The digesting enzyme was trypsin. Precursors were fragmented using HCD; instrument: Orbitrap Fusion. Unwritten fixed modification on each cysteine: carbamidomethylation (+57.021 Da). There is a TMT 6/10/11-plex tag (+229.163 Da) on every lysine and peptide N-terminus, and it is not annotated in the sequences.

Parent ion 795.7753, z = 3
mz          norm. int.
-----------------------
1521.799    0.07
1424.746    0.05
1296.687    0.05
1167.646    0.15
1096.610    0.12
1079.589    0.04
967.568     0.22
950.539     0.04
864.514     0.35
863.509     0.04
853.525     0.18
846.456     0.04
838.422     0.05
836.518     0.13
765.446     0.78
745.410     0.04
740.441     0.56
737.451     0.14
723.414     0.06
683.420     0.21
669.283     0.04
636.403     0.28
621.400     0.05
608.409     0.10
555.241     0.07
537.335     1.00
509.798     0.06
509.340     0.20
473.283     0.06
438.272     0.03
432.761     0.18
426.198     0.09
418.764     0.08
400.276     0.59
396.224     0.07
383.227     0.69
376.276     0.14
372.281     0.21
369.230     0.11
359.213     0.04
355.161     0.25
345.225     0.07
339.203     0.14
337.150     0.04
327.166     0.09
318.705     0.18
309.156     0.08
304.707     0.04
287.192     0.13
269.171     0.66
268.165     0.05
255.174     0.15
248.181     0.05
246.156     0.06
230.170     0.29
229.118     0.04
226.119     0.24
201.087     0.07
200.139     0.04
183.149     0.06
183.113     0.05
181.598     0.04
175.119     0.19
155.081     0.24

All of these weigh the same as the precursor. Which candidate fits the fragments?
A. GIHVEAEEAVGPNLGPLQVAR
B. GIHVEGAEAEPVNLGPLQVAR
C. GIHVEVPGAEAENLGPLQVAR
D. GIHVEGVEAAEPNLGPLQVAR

Chosen: C (GIHVEVPGAEAENLGPLQVAR). Matched fragment ions of the b and y series: 16 for A, 16 for B, 24 for C and 16 for D.

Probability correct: 99%
Labelled peaks:
155.08 → PG internal
175.12 → y1
201.09 → AE internal
226.12 → PGA internal
229.12 → VE internal
230.17 → intact tag
246.16 → y2
268.17 → LGP internal
269.17 → b3^2+
287.19 → b1
318.71 → b4^2+
339.20 → PLQ internal
345.23 → y3
355.16 → PGAE internal
372.28 → a2
383.23 → b5^2+
396.22 → GPLQ internal
400.28 → b2
426.20 → PGAEA internal
432.76 → b6^2+
438.27 → PLQV internal
473.28 → y4
509.34 → a3
509.80 → b8^2+
537.34 → b3
555.24 → PGAEAE internal
608.41 → a4
636.40 → b4
683.42 → y6
723.41 → y7-NH3
737.45 → a5
740.44 → y7
765.45 → b5
836.52 → a6
853.53 → y8
864.51 → b6
950.54 → y9-NH3
967.57 → y9
1079.59 → y10-NH3
1096.61 → y10
1167.65 → y11
1296.69 → y12
1424.75 → y14
1521.80 → y15